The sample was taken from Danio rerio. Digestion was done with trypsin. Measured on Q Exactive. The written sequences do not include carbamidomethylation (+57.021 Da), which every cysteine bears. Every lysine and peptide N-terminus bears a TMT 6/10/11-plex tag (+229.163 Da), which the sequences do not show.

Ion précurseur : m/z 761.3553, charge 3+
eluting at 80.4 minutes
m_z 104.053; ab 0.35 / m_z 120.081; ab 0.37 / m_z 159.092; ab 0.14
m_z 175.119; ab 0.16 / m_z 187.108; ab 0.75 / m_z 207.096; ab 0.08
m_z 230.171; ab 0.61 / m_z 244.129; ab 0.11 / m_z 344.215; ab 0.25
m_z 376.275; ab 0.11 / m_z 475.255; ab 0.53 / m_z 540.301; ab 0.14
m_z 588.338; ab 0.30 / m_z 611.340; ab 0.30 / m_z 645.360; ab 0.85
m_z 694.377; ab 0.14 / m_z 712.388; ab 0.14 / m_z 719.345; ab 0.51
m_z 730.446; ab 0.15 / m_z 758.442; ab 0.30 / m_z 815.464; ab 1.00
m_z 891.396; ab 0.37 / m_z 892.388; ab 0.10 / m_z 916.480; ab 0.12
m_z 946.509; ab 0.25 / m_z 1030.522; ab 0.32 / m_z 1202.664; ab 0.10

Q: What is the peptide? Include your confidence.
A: NMIGLGMAENMGDGWETAR [0.99]

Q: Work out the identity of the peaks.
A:
  175.119 y1
  719.345 y6
  891.396 y8
  344.215 b1
  475.255 b2
  588.338 b3
  645.360 b4
  758.442 b5
  815.464 b6
  946.509 b7
  730.446 a5
  104.053 Imm-M
  159.092 Imm-W
  230.171 cleaved tag

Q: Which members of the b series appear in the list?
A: b1, b2, b3, b4, b5, b6 and b7.

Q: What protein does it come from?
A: Allantoicase (allc, Q6DGA6), residues 237 to 255.